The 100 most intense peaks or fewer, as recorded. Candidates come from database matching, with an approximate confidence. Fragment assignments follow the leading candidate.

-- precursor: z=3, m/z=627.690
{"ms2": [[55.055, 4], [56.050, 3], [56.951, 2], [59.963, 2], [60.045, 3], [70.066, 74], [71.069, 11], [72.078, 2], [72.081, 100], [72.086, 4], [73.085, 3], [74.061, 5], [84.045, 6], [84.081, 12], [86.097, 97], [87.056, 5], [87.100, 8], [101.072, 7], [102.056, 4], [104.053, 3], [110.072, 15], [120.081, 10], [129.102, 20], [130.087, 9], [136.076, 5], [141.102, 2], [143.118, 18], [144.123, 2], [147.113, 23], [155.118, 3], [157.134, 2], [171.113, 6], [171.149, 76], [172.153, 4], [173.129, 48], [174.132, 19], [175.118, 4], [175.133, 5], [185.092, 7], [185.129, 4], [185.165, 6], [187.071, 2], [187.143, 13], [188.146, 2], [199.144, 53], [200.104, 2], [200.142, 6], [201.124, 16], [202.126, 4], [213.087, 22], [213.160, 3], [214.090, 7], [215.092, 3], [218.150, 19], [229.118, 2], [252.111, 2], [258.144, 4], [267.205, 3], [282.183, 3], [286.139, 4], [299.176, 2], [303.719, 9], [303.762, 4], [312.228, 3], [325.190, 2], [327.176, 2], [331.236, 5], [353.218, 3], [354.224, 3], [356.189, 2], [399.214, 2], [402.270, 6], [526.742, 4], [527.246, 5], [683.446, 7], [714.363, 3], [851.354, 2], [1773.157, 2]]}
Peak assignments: 147.11 = y1, 74.06 = y1^2, 218.15 = y2, 331.24 = y3, 402.27 = y4, 683.45 = y7, 199.14 = b2, 312.23 = b3, 129.10 = y1-H2O, 130.09 = y1-NH3, 201.12 = y2-NH3, 171.15 = a2, 157.13 = int(AL-CO), 185.13 = int(AL), 185.17 = int(VL-CO), 213.16 = int(VL), 252.11 = int(GGH), 258.14 = int(LSG), 282.18 = int(PAL), 353.22 = int(PALA), 60.05 = immonium S, 70.07 = immonium P, 72.08 = immonium V, 84.08 = immonium K-NH3, 86.10 = immonium L/I, 110.07 = immonium H, 136.08 = immonium Y, 71.07 = immonium P isotope, 73.09 = immonium V isotope, 87.10 = immonium L/I isotope, 172.15 = a2 isotope, 202.13 = y2-NH3 isotope
Peptide candidates:
  VVLSGGGTGGHIYPALALAK: 90%
Monoisotopic mass: 1880.0520 Da
Protein match: UDP-N-acetylglucosamine--N-acetylmuramyl-(pentapeptide) pyrophosphoryl-undecaprenol N-acetylglucosamine transferase (murG, A0A3F3H6F6)
Position in protein: 3-22
Taxon: Fructobacillus tropaeoli
Order not shown by the fragments: S4-Y13, P14-L16

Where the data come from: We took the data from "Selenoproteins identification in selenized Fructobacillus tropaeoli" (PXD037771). The specimen is from Fructobacillus tropaeoli. Sample conditions: strain: CRL 2034; material: cell-free extract; medium: MRSf; time: 24 h growth; extract: size-exclusion chromatography selenium peak fraction, trypsin digest. Digestion: trypsin. Acquisition details: instrument Q Exactive HF, fragmentation HCD.